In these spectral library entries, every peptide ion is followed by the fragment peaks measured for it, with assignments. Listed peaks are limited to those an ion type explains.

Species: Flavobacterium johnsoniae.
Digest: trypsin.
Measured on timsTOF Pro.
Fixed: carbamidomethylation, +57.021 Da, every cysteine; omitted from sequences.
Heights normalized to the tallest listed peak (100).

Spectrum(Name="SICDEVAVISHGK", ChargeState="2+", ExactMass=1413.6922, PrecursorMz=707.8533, peak_list={
    1414.703: (100, "prec"),
    1214.590: (17, "y11"),
    1054.554: (37, "y10"),
    939.534: (7, "y9"),
    874.407: (14, "b8"),
    810.483: (30, "y8"),
    711.414: (85, "y7"),
    704.293: (6, "b6"),
    693.398: (5, "y7-H2O"),
    664.333: (5, "y12++"),
    640.372: (34, "y6"),
    607.800: (42, "y11++"),
    605.223: (19, "b5"),
    598.790: (9, "y11-H2O++"),
    587.210: (23, "b5-H2O"),
    541.305: (18, "y5"),
    504.179: (17, "internal CDEV"),
    476.176: (10, "b4"),
    470.268: (5, "y9++"),
    428.227: (29, "y4"),
    405.106: (35, "internal CDE"),
    344.144: (4, "internal DEV")
})
Certainty: confident

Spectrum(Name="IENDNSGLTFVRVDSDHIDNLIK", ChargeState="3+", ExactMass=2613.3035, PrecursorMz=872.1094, peak_list={
    2614.313: (100, "prec"),
    2372.193: (22, "y21"),
    1942.027: (10, "y17"),
    1234.603: (5, "b22++"),
    1178.091: (4, "y21-NH3++"),
    1129.583: (4, "y20++"),
    1072.051: (4, "y19++"),
    877.971: (2, "y15-NH3++"),
    877.455: (2, "y15-H2O++"),
    866.449: (11, "prec-NH3+++"),
    852.489: (2, "y7"),
    835.962: (2, "y14++"),
    834.411: (3, "y22+++"),
    730.299: (2, "b7"),
    715.428: (2, "y6"),
    713.282: (2, "b7-NH3"),
    712.889: (2, "y12++"),
    602.344: (2, "y5"),
    585.285: (3, "y10++"),
    527.783: (2, "y9++"),
    215.136: (2, "a2")
})
Certainty: confident

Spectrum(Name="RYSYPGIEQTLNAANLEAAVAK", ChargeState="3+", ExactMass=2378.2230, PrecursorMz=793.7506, peak_list={
    1991.977: (5, "b18"),
    1902.947: (5, "b17-H2O"),
    1791.895: (15, "b16"),
    1774.895: (4, "b16-NH3"),
    1493.736: (64, "b13"),
    1422.703: (15, "b12"),
    1405.686: (10, "b12-NH3"),
    1395.752: (8, "y14-H2O"),
    1308.667: (8, "b11"),
    1290.651: (29, "b11-H2O"),
    1285.707: (9, "y13"),
    1268.687: (4, "y13-NH3"),
    1195.573: (100, "b10"),
    1184.661: (19, "y12"),
    1177.566: (84, "b10-H2O"),
    1094.525: (28, "b9"),
    1081.544: (10, "b20++"),
    1071.575: (85, "y11"),
    1054.553: (8, "y11-NH3"),
    966.469: (60, "b8"),
    957.538: (31, "y10"),
    938.471: (12, "a8"),
    905.483: (7, "y18++"),
    896.488: (4, "y18-H2O++"),
    886.500: (68, "y9"),
    869.474: (3, "y9-NH3"),
    837.423: (85, "b7"),
    815.462: (39, "y8"),
    782.892: (3, "b14++"),
    774.386: (5, "b14-NH3++"),
    738.370: (9, "b13-H2O++"),
    724.342: (42, "b6"),
    701.417: (15, "y7"),
    654.835: (9, "b11++"),
    643.355: (4, "y13++"),
    634.839: (5, "y13-NH3++"),
    626.317: (3, "internal PGIEQT"),
    588.335: (26, "y6"),
    570.267: (81, "b4"),
    552.256: (6, "b4-H2O"),
    547.767: (5, "b9++"),
    542.270: (9, "a4"),
    536.294: (4, "y11++"),
    459.291: (17, "y5"),
    388.256: (6, "y4"),
    317.215: (10, "y3")
})
Certainty: confident